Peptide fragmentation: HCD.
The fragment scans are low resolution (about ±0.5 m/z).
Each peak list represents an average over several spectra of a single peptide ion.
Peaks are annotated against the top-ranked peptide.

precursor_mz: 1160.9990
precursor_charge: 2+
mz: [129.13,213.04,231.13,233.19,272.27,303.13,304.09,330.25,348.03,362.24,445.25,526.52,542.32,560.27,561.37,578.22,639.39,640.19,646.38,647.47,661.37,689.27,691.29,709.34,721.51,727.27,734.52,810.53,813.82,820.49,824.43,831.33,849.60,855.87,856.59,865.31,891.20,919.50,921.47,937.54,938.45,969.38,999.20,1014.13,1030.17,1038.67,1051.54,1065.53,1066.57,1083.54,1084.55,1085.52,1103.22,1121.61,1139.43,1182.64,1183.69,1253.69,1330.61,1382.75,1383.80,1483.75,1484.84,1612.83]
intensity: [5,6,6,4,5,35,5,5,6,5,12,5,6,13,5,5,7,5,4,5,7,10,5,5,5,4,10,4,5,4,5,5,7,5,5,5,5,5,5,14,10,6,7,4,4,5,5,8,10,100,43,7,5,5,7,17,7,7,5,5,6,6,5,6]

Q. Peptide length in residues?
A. A total of 21 residues.

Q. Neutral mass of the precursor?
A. 2319.983 Da, from (m/z − 1.00728) × 2.

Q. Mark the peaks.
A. 129.13 -> y1-H2O; 330.25 -> b3-H2O; 348.03 -> b3; 445.25 -> y4; 560.27 -> b5-H2O or y5; 578.22 -> b5; 647.47 -> y6; 691.29 -> b6-H2O; 709.34 -> b6; 734.52 -> y7; 921.47 -> b8-H2O; 1065.53 -> y10-H2O; 1066.57 -> y10-NH3; 1083.54 -> y10; 1084.55 -> y10 isotope; 1121.61 -> b10-H2O; 1139.43 -> b10; 1182.64 -> y11; 1183.69 -> y11 isotope; 1253.69 -> y12; 1382.75 -> y13; 1483.75 -> y14; 1484.84 -> y14 isotope; 1612.83 -> y15

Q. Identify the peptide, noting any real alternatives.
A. MDTETMETEAVPHDSSDANIK - 0.99

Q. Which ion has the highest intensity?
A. mz=1083.54; ion=y10; description=the last 10 residues (PHDSSDANIK), charge 1+

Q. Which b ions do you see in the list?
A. b3, b5, b6 and b10.